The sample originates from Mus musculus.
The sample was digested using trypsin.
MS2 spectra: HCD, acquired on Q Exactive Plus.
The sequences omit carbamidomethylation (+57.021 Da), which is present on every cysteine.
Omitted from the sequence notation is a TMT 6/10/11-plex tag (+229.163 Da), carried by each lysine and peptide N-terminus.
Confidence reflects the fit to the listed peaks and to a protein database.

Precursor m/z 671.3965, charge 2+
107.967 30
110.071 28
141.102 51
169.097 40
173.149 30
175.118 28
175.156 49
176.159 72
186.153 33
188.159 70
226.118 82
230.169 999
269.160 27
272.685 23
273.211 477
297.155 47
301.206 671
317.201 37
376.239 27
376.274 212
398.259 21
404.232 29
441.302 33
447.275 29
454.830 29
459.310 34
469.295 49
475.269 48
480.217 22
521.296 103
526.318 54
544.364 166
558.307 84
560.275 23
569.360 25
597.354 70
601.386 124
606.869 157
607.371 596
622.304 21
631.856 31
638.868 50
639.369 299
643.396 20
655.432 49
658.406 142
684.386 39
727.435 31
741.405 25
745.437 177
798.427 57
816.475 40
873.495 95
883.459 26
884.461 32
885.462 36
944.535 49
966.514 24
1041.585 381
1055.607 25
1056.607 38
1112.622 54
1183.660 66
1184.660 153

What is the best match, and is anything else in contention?
- APAGASGGPAK: almost certain

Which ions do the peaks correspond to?
141.102: PA-CO internal, 169.097: PA internal, 226.118: PAG internal, 230.169: intact tag, 273.211: a1+, 297.155: PAGA internal, 301.206: b1+, 376.274: y1+, 398.259: b2+, 441.302: a3+, 469.295: b3+, 521.296: y10++, 526.318: b4+, 544.364: y3+, 569.360: a5+, 597.354: b5+, 601.386: y4+, 658.406: y5+, 684.386: b6+, 741.405: b7+, 745.437: y6+, 798.427: b8+, 816.475: y7+, 873.495: y8+, 944.535: y9+, 966.514: b10+, 1041.585: y10+

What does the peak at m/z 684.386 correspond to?
The ion at m/z 684.386 is b6+, corresponding to the first 6 residues (APAGAS), charge 1+.